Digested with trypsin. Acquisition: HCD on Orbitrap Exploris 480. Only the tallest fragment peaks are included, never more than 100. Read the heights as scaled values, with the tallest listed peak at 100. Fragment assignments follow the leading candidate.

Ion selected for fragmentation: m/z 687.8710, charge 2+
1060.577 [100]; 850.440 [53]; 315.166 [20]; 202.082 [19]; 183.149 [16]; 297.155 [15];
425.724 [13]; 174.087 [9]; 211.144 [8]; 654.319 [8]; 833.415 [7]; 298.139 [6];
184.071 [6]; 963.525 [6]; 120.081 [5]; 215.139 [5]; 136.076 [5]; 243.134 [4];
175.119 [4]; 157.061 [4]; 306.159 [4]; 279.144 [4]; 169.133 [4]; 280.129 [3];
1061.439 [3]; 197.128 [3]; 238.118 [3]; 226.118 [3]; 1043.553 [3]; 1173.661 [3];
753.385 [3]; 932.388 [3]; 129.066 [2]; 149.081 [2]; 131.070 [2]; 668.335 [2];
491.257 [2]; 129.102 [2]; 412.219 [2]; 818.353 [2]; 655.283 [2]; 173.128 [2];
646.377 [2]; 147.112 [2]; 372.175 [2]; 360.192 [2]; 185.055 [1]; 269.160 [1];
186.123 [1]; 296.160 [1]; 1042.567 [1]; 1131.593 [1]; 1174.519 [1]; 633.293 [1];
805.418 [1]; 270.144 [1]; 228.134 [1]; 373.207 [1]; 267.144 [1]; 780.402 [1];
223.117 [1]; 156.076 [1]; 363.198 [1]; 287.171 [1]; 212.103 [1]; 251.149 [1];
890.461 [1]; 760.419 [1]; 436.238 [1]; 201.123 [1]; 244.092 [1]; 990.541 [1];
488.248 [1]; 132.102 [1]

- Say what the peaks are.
  - y1 +R, 175.119
- y3 +ST, 363.198
- y4 +Q, 491.257
- y5 +Y, 654.319
- y6 +V, 753.385
- y7 +P, 850.440
- y7(2+), 425.724
- y8 +L, 963.525
- y9 +P, 1060.577
- y10 +L, 1173.661
- b2 +NS, 202.082
- b3 +L, 315.166
- b4 +P, 412.219
- y7-17, 833.415
- y9-18, 1042.567
- y9-17, 1043.553
- b2-18, 184.071
- b2-17, 185.055
- b3-18, 297.155
- b3-17, 298.139
- a2, 174.087
- a3, 287.171
- internal PV-28, 169.133
- internal SL-28, 173.128
- internal LP-28, 183.149
- internal PV, 197.128
- internal SL, 201.123
- internal LP, 211.144
- internal PVY, 360.192
- internal PVYQ, 488.248
- imm Y, 136.076

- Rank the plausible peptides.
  {"NSLPLPVYQSTR": "99%"}
Likely interfering peptide: LEEIENPLTSTK [z=2] - y1 147.112, b2 243.134, b3 372.175, y4 436.238, y6 646.377, y7 760.419, y10 1131.593